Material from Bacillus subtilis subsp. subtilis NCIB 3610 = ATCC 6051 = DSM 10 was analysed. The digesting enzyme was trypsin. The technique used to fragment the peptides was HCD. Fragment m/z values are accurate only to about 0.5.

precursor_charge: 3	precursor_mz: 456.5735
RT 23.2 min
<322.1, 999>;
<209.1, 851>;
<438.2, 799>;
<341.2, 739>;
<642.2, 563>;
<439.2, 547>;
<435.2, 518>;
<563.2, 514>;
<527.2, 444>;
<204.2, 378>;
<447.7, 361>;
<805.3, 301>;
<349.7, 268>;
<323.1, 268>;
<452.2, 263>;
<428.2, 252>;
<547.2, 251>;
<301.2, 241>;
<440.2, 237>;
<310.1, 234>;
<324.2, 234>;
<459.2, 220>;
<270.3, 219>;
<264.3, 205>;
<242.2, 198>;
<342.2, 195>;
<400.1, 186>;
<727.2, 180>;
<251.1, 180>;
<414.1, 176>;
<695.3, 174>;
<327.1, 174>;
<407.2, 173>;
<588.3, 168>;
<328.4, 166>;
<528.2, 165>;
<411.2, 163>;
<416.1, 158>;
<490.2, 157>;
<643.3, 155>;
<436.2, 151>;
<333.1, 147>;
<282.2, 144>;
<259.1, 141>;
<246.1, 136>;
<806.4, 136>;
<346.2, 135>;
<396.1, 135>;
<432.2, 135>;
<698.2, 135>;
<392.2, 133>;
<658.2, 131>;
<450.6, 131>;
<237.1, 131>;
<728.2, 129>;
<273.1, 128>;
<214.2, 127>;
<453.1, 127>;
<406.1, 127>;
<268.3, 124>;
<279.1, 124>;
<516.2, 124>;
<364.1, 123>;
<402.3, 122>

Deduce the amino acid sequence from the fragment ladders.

Neutral precursor mass: 1366.699 Da, from m/z 456.5735 at charge 3+.

For the y series, read from the C-terminus and start from water plus a proton (19.018):
y2 204.2: +185.2 = a gap (could be A + N, or G + K/Q, in either order)
y3 341.2: +137.0 = H
y4 440.2: +99.0 = V
y5 527.2: +87.0 = S
y6 642.2: +115.0 = D
y7 805.3: +163.1 = Y
From: last y ion; to: whole peptide (MH+); difference: 562.4 = a stretch that the mass alone does not identify

b series | from N-terminus | start H+ (1.007):
b2 209.1: +208.1 = a gap (could be A + H, in either order)
b3 322.1: +113.0 = L/I
b4 435.2: +113.1 = L/I
b5 563.2: +128.0 = K/Q

Sequence with mass gaps: {208.1}LL(K/Q)YDSVH{185.2}. Mass does not tell L from I, so L stands for either.

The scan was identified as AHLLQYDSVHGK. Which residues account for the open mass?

208.1 = AH (calculated 208.096)
185.2 = GK (calculated 185.116)
The whole peptide comes to 1366.699 Da, against 1366.699 measured.

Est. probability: 99%
Peaks accounted for: y2 (204.2); b2 (209.1); b5^2 (282.2); b3 (322.1); y3 (341.2); a4 (407.2); b4 (435.2); b4 M+1 (436.2); y4 (440.2); y5 (527.2); y5 M+1 (528.2); b5 (563.2); y6 (642.2); y6 M+1 (643.3); y7 (805.3); y7 M+1 (806.4)